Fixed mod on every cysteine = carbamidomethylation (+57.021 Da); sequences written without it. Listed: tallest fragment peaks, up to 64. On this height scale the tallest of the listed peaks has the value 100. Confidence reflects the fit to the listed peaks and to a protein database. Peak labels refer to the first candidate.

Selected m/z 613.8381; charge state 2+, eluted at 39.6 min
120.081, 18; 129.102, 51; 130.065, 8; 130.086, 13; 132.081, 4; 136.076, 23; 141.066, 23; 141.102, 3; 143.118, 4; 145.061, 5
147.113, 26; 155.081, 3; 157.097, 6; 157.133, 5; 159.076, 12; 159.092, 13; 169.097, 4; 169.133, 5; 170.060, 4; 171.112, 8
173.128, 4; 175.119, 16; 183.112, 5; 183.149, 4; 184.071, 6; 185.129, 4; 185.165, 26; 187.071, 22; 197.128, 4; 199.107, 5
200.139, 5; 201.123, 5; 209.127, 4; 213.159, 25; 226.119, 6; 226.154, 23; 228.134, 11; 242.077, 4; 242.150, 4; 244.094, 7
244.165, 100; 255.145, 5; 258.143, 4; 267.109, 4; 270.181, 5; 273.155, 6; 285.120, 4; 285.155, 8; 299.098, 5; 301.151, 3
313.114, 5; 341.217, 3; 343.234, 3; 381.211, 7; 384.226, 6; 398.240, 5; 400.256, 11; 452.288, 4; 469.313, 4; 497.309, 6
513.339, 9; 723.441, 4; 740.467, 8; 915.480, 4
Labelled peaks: [(147.113, "y1"), (244.165, "y2"), (343.234, "y3"), (400.256, "y4"), (513.339, "y5"), (740.467, "y7"), (187.071, "b2"), (244.094, "b3"), (129.102, "y1-H2O"), (130.086, "y1-NH3"), (226.154, "y2-H2O"), (723.441, "y7-NH3"), (313.114, "b4-H2O"), (159.076, "a2"), (270.181, "internal VIG"), (285.155, "internal GVQ"), (301.151, "internal GSGV"), (341.217, "internal QVI"), (384.226, "internal GVQV"), (398.240, "internal QVIG")]
Proposed peptides:
  ADGSGVQVIGVPK (high, 99%)
Calculated monoisotopic mass: 1225.6667 Da | Backbone bonds with an ion: 8 of 12 | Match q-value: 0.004 | Neutral mass: 1225.662 Da

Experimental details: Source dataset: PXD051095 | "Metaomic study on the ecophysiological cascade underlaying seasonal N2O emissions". The sample: organism: wastewater treatment plant microbial community; extract: total protein, tryptic peptides. Digest: trypsin. Acquired on Q Exactive Plus with HCD.